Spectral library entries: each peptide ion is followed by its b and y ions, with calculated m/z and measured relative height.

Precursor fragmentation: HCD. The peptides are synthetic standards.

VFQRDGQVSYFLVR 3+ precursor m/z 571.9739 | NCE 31
175.119 16 <y1>, 247.144 13 <b2>, 267.674 3 <y4++>, 274.187 9 <y2>, 349.205 3 <y5++>, 352.180 1 <b6++>,
375.203 1 <b3>, 387.271 23 <y3>, 416.209 10 <b7++>, 465.743 2 <b8++>, 509.259 2 <b9++>, 531.304 3 <b4>,
534.340 63 <y4>, 646.331 3 <b5>, 670.359 12 <y11++>, 697.403 56 <y5>, 703.352 8 <b6>, 734.389 85 <y12++>,
784.435 100 <y6>, 807.923 70 <y13++>, 831.411 70 <b7>, 883.504 20 <y7>, 930.479 10 <b8>, 1017.511 7 <b9>,
1068.584 2 <y9>, 1180.575 3 <b10>, 1183.611 2 <y10>

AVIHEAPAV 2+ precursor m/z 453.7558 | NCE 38
118.086 67 <y1>, 171.113 12 <b2>, 189.123 7 <y2>, 275.653 4 <b5++>, 284.197 3 <b3>, 286.176 12 <y3>,
311.171 1 <b6++>, 357.213 1 <y4>, 359.698 2 <b7++>, 421.256 46 <b4>, 550.298 95 <b5>, 621.336 100 <b6>,
718.388 7 <b7>, 789.425 4 <b8>

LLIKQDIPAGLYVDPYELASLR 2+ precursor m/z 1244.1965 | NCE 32
175.119 5 <y1>, 227.175 27 <b2>, 288.203 1 <y2>, 340.259 8 <b3>, 375.235 3 <y3>, 446.272 3 <y4>,
468.354 3 <b4>, 559.356 8 <y5>, 596.413 11 <b5>, 688.399 1 <y6>, 711.440 34 <b6>, 824.524 30 <b7>,
832.438 2 <y15++>, 921.577 1 <b8>, 948.515 100 <y8>, 992.614 2 <b9>, 1049.635 1 <b10>, 1063.542 8 <y9>,
1074.570 6 <y19++>, 1131.112 2 <y20++>, 1162.610 6 <y10>, 1187.654 1 <y21++>, 1325.674 10 <y11>, 1438.758 2 <y12>,
1495.779 7 <y13>, 1539.878 5 <b14>, 1566.816 3 <y14>, 1663.869 71 <y15>, 1776.953 5 <y16>, 1891.980 6 <y17>

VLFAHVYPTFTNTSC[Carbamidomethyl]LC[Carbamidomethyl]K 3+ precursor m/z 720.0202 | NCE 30
147.113 44 <y1>, 213.160 44 <b2>, 307.143 43 <y2>, 420.228 25 <y3>, 568.324 42 <b5>, 580.258 34 <y4>,
664.802 13 <y11++>, 667.393 79 <b6>, 768.338 78 <y6>, 830.456 100 <b7>, 864.398 21 <y14++>, 882.381 74 <y7>,
983.428 58 <y8>, 1028.556 31 <b9>, 1130.497 21 <y9>, 1175.625 13 <b10>

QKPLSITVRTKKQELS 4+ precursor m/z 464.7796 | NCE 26
106.050 18 <y1>, 219.134 2 <y2>, 277.668 1 <b5++>, 334.211 2 <b6++>, 397.235 7 <y10+++>, 434.269 16 <b8++>,
434.930 10 <y11+++>, 463.940 6 <y12+++>, 467.298 1 <b4>, 495.291 2 <y8++>, 501.635 2 <y13+++>, 533.986 78 <y14+++>,
544.825 12 <y9++>, 554.330 7 <b5>, 576.684 3 <y15+++>, 584.356 4 <b15+++>, 595.349 100 <y10++>, 604.330 2 <y5>,
651.891 21 <y11++>, 695.407 26 <y12++>, 751.949 6 <y13++>, 800.475 10 <y14++>

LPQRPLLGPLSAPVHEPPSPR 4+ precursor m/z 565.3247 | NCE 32
175.119 2 <y1>, 211.144 11 <b2>, 248.156 2 <b4++>, 272.172 2 <y2>, 277.158 16 <y5++>, 296.682 6 <b5++>,
353.224 12 <b6++>, 359.204 1 <y3>, 409.766 3 <b7++>, 410.209 22 <y7++>, 438.277 6 <b8++>, 456.257 10 <y4>,
461.917 17 <y13+++>, 480.925 3 <y14+++>, 486.803 11 <b9++>, 495.304 3 <b4>, 508.270 30 <y9++>, 526.316 3 <b15+++>,
543.345 4 <b10++>, 543.788 10 <y10++>, 553.309 100 <y5>, 569.330 2 <b16+++>, 586.861 2 <b11++>, 587.304 30 <y11++>,
592.357 7 <b5>, 622.380 3 <b12++>, 640.699 3 <y18+++>, 643.846 21 <y12++>, 682.352 20 <y6>, 683.385 24 <y19+++>,
692.373 15 <y13++>, 705.441 19 <b6>, 715.736 58 <y20+++>, 720.440 1 <b14++>, 720.883 21 <y14++>, 777.425 4 <y15++>,
818.525 13 <b7>, 819.411 13 <y7>, 853.491 3 <b16++>, 875.546 21 <b8>, 882.494 1 <y17++>, 918.479 4 <y8>,
972.599 2 <b9>, 1015.532 17 <y9>, 1086.569 2 <y10>, 1243.752 1 <b12>

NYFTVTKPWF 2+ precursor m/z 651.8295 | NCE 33
166.086 39 <y1>, 278.114 45 <b2>, 352.166 15 <y2>, 425.182 49 <b3>, 449.218 100 <y3>, 577.313 25 <y4>,
678.361 36 <y5>, 777.429 19 <y6>, 878.477 39 <y7>, 1025.546 24 <y8>

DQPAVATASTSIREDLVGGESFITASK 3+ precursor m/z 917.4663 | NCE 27
147.113 21 <y1>, 234.145 7 <y2>, 244.093 42 <b2>, 305.182 7 <y3>, 341.146 6 <b3>, 406.230 10 <y4>,
412.183 17 <b4>, 511.251 8 <b5>, 828.415 4 <b16++>, 861.457 7 <y16++>, 955.497 6 <y18++>, 996.500 20 <y10>,
999.013 25 <y19++>, 1034.531 32 <y20++>, 1085.055 46 <y21++>, 1095.568 9 <y11>, 1120.574 100 <y22++>, 1170.108 28 <y23++>,
1205.627 14 <y24++>, 1254.153 77 <y25++>

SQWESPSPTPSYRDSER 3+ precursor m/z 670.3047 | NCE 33
175.119 12 <y1>, 216.098 52 <b2>, 304.162 1 <y2>, 391.194 20 <y3>, 402.177 8 <b3>, 505.239 5 <y8++>,
506.221 2 <y4>, 531.220 5 <b4>, 555.762 1 <y9++>, 604.289 18 <y10++>, 618.252 1 <b5>, 647.805 14 <y11++>,
696.331 93 <y12++>, 739.847 100 <y13++>, 804.368 52 <y14++>, 897.408 82 <y15++>, 1009.470 2 <y8>, 1207.570 1 <y10>

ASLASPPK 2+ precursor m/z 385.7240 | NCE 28
147.113 60 <y1>, 159.076 49 <b2>, 244.166 17 <y2>, 272.160 17 <b3>, 306.689 17 <y6++>, 341.218 78 <y3>,
350.205 23 <y7++>, 428.250 58 <y4>, 499.287 100 <y5>, 612.372 90 <y6>, 699.404 34 <y7>